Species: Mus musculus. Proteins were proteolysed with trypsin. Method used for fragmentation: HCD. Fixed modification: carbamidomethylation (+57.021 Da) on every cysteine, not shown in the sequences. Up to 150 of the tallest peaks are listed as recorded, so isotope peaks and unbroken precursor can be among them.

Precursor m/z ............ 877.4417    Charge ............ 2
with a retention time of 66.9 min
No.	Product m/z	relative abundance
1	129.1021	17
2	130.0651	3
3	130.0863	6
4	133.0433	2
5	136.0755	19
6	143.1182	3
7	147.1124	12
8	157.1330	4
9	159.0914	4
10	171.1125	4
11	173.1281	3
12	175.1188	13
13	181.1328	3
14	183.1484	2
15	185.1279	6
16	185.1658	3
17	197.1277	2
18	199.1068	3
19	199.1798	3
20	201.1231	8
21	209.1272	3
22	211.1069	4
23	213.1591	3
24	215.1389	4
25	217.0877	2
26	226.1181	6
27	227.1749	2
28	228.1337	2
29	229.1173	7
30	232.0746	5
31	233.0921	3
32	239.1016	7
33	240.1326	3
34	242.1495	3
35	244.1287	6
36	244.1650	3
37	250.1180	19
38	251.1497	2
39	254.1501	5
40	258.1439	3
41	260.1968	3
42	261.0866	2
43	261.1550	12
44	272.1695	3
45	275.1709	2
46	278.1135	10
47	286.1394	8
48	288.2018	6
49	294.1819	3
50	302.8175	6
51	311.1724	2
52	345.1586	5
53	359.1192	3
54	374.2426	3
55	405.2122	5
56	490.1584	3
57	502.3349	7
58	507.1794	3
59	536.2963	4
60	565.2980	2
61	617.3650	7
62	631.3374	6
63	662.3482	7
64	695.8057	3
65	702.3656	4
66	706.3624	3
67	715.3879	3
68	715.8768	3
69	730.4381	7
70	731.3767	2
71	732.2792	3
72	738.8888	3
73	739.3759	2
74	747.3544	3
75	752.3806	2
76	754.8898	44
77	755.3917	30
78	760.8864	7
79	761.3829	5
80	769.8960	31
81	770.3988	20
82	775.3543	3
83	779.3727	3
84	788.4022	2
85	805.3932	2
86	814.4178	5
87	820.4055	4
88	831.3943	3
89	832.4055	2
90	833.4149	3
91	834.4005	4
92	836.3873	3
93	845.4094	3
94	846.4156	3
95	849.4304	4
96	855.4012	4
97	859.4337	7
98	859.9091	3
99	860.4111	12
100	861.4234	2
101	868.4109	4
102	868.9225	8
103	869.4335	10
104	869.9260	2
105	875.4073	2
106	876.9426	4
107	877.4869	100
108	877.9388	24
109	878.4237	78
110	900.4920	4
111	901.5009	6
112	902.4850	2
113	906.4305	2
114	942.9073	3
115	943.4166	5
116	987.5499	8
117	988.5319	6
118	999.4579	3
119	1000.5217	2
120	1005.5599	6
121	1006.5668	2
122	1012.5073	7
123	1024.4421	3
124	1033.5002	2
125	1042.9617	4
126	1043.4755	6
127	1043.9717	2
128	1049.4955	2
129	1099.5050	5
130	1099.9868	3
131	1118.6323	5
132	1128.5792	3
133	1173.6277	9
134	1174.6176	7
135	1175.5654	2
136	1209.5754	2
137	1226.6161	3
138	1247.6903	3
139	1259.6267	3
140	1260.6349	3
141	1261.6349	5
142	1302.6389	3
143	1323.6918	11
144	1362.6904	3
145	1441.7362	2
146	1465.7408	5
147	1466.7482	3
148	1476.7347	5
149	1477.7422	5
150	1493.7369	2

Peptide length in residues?
14 residues long.

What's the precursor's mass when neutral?
1752.869 Da, i.e. (m/z − 1.00728) × 2.

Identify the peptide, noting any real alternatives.
NYNDELQFLDKINK
Estimated probability: 99%

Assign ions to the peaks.
129.1021,y1-H2O
130.0863,y1-NH3
136.0755,immonium Y
147.1124,y1
244.1287,y2-NH3
250.1180,a2
261.0866,b2-NH3
261.1550,y2
278.1135,b2
359.1192,internal NDE
374.2426,y3
490.1584,b4-NH3
502.3349,y4
507.1794,b4
617.3650,y5
730.4381,y6
732.2792,b6-NH3
738.8888,y12++
747.3544,b12++
820.4055,y13++
868.9225,precursor-NH3++
987.5499,y8-H2O
988.5319,y8-NH3
1005.5599,y8
1006.5668,y8 13C
1024.4421,b8
1247.6903,y10
1493.7369,b12